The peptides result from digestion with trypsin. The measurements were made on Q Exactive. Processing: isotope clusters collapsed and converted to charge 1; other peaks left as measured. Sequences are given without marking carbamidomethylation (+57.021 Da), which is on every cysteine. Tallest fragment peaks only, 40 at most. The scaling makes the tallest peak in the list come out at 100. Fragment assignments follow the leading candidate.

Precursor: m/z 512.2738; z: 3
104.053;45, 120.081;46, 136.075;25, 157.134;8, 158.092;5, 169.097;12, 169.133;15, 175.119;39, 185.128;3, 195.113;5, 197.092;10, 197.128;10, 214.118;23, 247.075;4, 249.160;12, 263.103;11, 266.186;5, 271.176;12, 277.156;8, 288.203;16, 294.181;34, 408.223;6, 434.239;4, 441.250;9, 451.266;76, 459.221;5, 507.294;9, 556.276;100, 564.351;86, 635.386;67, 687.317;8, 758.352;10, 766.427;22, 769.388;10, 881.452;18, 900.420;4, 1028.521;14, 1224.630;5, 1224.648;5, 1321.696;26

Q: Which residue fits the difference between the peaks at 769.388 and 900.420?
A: The residue mass of methionine (M) is 131.040, which matches the gap of 131.032.

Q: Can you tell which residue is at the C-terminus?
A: Arginine, R.

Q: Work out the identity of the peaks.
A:
- 556.276: internal PPVFD
- 564.351: y4
- 451.266: y3
- 635.386: y5
- 120.081: F immonium
- 104.053: M immonium
- 175.119: y1
- 294.181: internal PPV
- 1321.696: y11
- 136.075: Y immonium
- 214.118: b2
- 766.427: y6
- 881.452: y7
- 288.203: y2
- 169.133: internal PV-CO
- 1028.521: y8
- 271.176: y2-NH3
- 249.160: internal LY-CO
- 263.103: internal FD
- 769.388: b7
- 197.128: internal PV
- 197.092: b2-NH3
- 441.250: internal PPVF
- 507.294: b5
- 687.317: internal PPVFDM
- 277.156: internal LY
- 157.134: internal AL-CO
- 408.223: b4
- 195.113: internal PP
- 158.092: y1-NH3
- 1224.648: y10
- 459.221: internal PVFD
- 247.075: internal DM
- 434.239: y3-NH3
- 900.420: b8
- 185.128: internal AL

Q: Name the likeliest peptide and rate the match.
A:
#1 VNPPVFDMALYLR | confident, 99%